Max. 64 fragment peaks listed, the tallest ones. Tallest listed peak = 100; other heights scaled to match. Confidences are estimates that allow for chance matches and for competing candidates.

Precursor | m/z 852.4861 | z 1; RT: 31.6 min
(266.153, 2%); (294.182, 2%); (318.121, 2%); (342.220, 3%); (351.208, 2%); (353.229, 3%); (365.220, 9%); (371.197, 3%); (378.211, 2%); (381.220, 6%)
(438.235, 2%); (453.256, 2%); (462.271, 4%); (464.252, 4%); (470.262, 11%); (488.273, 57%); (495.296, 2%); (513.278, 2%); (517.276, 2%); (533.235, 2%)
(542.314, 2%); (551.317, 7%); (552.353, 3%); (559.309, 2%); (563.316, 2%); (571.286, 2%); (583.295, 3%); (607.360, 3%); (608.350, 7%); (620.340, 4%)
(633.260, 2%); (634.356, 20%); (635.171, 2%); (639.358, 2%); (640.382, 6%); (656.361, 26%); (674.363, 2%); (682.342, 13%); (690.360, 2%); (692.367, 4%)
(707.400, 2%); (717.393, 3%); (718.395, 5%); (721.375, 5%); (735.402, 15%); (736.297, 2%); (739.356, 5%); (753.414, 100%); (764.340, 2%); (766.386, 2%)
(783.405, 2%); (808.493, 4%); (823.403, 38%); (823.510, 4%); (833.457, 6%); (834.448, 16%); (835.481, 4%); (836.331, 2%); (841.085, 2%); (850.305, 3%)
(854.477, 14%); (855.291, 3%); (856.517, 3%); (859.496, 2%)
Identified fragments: 266.153 (int(PPA)) | 294.182 (b3) | 365.220 (b4) | 371.197 (int(PTAT)) | 438.235 (int(PAPTA)) | 462.271 (b5) | 464.252 (int(PPAPT)) | 470.262 (y5-H2O) | 488.273 (y5) | 559.309 (y6) | 563.316 (b6) | 634.356 (b7) | 656.361 (y7) | 707.400 (a8) | 717.393 (b8-H2O) | 735.402 (b8) | 753.414 (y8)
Suggested sequence: VPPAPTATV
Chance of being right: 99%
Modifications: none
Formula: C39H65N9O12
Share of listed intensity explained: 55%
Bond coverage: 8 of 8
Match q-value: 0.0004
Precursor neutral mass: 851.479 Da
Order not fixed by the main ion series: none

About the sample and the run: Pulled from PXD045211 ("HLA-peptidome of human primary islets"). Sample from Homo sapiens. The study asks how interferon-alpha changes the HLA class I peptide repertoire presented by pancreatic beta cells, relevant to type 1 diabetes. This dataset holds the validation arm: HLA-I-bound peptides eluted from untreated primary human islet preparations from two non-diabetic donors, each injected twice. Sample details: material: pancreatic islets; clinical group: non-diabetic donor; treatment: none (untreated); extract: HLA class I-bound peptides (W6/32 immunoprecipitation). Proteolytic digestion was not part of the sample preparation. Mass spectrometer: timsTOF SCP.